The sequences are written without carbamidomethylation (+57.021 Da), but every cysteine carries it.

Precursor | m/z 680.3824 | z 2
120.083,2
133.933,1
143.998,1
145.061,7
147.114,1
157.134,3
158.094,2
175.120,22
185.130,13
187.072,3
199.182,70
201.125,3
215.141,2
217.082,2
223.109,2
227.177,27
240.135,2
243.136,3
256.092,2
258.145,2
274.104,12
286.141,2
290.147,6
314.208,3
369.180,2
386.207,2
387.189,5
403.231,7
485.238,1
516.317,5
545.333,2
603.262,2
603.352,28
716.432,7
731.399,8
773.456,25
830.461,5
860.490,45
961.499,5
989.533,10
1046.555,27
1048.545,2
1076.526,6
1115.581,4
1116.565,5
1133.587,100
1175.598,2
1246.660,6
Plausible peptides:
* LLSGESGISLIDR	99%
PTMs: none
Chemical formula: C58H102N16O21
Explained intensity: 87%
Observed mass: 1358.750 Da
Fragment annotation:
internal-SG	145.061
y1-NH3	158.094
y1	175.120
internal-GE	187.072
a2	199.182
internal-LS	201.125
internal-ES	217.082
b2	227.177
internal-LSG-H2O	240.135
internal-SGE-H2O	256.092
internal-LSG	258.145
internal-SGE	274.104
y2	290.147
b3	314.208
y3-NH3	386.207
internal-LSGE	387.189
y3	403.231
y4	516.317
y5	603.352
y6	716.432
y7	773.456
y8	860.490
y9	989.533
y10	1046.555
y11-H2O	1115.581
y11-NH3	1116.565
y11	1133.587
y12	1246.660

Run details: The sample analysed here came from Arabidopsis thaliana. Recorded for this sample: strain: Col-0; genotype: wild type; material: seedlings (cotyledons); treatment: lincomycin; time: 6 days after sowing; extract: soluble protein fraction. The protease here was trypsin. Instrument used: Q Exactive.